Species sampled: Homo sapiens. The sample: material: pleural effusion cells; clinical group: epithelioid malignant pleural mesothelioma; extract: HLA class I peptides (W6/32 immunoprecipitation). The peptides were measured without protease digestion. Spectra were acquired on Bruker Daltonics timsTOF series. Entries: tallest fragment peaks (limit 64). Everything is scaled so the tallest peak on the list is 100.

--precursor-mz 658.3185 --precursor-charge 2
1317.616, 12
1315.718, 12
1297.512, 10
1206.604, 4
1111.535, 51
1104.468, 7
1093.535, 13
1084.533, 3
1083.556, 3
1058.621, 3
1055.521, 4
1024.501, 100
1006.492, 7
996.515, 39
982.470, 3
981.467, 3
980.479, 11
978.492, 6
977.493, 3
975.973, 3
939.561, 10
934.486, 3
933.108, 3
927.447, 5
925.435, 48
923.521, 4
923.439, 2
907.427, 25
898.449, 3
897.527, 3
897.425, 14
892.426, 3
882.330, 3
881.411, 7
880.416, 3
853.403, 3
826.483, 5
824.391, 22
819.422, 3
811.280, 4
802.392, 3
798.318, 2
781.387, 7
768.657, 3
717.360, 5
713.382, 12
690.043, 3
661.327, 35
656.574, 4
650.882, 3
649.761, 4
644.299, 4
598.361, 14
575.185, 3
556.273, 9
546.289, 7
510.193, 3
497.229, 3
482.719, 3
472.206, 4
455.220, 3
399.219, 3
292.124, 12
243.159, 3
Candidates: {"RIFEDYTVSW": "high, 99%"}
Modified residues: none | Molecular formula: C62H86N14O18 | Calculated mass: 1314.6245 Da | Explained intensity: 59% | Bonds covered: 5 of 9 | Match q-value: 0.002 | Measured neutral mass: 1314.622 Da | Stretches of unproven order: R1-D5
Assignments: 1024.501: b8; 1111.535: b9; 925.435: b7; 996.515: a8; 661.327: b5; 907.427: b7-H2O; 824.391: b6; 1093.535: b9-H2O; 292.124: y2; 556.273: b9²⁺; 1006.492: b8-H2O; 644.299: b5-NH3